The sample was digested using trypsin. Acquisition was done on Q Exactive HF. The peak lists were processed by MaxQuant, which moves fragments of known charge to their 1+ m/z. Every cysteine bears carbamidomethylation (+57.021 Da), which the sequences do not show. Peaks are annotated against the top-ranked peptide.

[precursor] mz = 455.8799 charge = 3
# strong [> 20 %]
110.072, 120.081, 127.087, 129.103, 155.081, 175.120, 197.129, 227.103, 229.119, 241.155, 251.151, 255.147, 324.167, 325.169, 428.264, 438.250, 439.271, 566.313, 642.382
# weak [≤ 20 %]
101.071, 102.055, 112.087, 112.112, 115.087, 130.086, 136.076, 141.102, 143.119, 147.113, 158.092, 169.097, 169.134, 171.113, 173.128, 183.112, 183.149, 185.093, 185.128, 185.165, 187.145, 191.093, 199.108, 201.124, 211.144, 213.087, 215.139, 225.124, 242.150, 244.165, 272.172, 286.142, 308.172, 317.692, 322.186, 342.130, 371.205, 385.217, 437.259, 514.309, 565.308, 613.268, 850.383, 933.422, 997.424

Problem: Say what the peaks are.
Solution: 175.12 = y1 +R, 322.19 = y2 +F, 850.38 = y6, 997.42 = y7 +M(+15.99), 155.08 = b2 +GP, 158.09 = y1-NH3, 933.42 = y7-CH4SO, 127.09 = a2, 102.06 = imm E, 110.07 = imm H, 112.09 = imm R-NH3, 120.08 = imm F

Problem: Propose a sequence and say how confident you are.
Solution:
* GPTLM(+15.99)EDFHFR (confidence 99%)

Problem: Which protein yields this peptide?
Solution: Catalase (katE, A0ABY3ZCM1), residues 43 to 53.